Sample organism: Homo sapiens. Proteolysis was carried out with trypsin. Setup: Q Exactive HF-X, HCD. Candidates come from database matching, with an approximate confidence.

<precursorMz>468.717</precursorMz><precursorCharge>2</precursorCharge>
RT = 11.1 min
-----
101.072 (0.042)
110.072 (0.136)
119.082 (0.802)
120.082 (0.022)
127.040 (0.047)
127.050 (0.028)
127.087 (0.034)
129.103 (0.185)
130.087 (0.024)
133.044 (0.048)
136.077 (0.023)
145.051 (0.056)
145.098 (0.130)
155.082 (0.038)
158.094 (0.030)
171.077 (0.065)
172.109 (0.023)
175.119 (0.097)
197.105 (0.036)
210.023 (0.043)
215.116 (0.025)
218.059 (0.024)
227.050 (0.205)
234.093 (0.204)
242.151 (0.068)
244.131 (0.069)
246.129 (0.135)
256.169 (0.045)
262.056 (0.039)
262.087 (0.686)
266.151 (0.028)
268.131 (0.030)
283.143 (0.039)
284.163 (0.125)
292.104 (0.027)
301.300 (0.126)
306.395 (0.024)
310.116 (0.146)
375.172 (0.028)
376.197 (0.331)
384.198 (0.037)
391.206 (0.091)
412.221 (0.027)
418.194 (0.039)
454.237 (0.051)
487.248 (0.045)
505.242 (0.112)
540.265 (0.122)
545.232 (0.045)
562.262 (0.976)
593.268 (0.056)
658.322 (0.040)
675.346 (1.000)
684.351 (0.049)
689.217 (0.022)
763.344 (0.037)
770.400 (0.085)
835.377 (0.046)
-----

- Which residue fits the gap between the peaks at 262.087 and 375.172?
  The separation is 113.085, consistent with leucine or isoleucine (L/I) at residue mass 113.084.

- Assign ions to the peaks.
  175.119 → y1
376.197 → y4
505.242 → y5
562.262 → y6
675.346 → y7
835.377 → y8
418.194 → y8++
262.087 → b2
375.172 → b3
158.094 → y1-NH3
215.116 → y2-NH3
545.232 → y6-NH3
658.322 → y7-NH3
234.093 → a2
133.044 → imm(C(cam))

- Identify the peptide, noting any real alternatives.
  TC(cam)LGEGSGR
Estimated probability: 0.99

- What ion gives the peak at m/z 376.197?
  mz=376.197; ion=y4; description=the last 4 residues (GSGR), charge 1+

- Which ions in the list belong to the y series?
  y1, y4, y5, y6, y7 and y8.